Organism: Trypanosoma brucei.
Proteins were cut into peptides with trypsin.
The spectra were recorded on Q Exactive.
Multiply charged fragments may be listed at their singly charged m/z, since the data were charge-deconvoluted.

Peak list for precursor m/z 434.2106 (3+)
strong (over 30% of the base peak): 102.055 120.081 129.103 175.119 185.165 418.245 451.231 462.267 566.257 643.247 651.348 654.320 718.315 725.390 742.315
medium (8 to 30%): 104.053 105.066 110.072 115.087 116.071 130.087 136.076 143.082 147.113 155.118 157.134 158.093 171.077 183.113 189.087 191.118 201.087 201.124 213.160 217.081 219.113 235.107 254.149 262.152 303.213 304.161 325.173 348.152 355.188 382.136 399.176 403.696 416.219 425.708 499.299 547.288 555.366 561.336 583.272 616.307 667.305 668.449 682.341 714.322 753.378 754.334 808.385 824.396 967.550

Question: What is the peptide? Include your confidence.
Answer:
1. KAFAESTDFER - 99%

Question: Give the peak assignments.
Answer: 175.119 (y1+); 451.231 (y3+); 120.081 (F immonium); 566.257 (y4+); 102.055 (E immonium); 418.245 (b4+); 304.161 (y2+); 547.288 (b5+); 158.093 (y1-NH3+); 667.305 (y5+); 616.307 (b6-H2O+); 754.334 (y6+); 183.113 (b2-NH3+)

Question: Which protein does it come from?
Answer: Large ribosomal subunit protein eL14 (P55842), residues 100 to 110.

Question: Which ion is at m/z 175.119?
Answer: The peak at m/z 175.119 belongs to y1+, i.e. the last residue (R), charge 1+.

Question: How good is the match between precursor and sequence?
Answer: The error is +0.3 ppm, given a calculated m/z of 434.2105.